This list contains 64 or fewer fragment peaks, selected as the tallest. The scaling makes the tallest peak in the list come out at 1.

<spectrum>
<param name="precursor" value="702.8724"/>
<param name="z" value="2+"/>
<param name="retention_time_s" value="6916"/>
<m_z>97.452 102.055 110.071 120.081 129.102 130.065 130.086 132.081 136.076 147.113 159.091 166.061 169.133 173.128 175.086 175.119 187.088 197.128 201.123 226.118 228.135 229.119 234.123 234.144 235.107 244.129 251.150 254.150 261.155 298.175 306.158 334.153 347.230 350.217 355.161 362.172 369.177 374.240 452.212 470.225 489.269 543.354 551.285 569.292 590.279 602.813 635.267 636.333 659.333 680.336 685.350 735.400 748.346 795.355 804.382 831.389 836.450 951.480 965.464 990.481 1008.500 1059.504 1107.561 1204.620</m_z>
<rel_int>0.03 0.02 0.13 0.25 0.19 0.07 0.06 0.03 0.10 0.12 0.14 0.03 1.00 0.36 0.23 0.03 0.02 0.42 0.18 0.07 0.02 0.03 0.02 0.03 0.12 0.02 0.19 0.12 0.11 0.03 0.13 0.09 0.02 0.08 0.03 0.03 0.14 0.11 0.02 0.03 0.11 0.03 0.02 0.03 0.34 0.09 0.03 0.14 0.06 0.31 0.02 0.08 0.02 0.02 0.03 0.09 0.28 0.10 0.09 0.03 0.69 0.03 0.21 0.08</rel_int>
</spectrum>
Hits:
1. SLPVGN(deam)TVFDLNK (very strong)
Calculated monoisotopic mass: 1403.7296 Da | Mass error: +0.4 ppm
Identified fragments:
- 147.113: y1
- 261.155: y2
- 374.240: y3
- 489.269: y4
- 636.333: y5
- 735.400: y6
- 836.450: y7
- 951.480: y8
- 1008.500: y9
- 1107.561: y10
- 1204.620: y11
- 602.813: y11++
- 201.123: b2
- 298.175: b3
- 569.292: b6
- 129.102: y1-H2O
- 130.086: y1-NH3
- 244.129: y2-NH3
- 990.481: y9-H2O
- 551.285: b6-H2O
- 173.128: a2
- 254.150: int(PVG)
- 362.172: int(VFD)
- 369.177: int(PVGN(deam))
- 470.225: int(PVGN(deam)T)
- 120.081: imm. F

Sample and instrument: The enzyme used for digestion was trypsin. Mass spectrometer: Q Exactive Plus.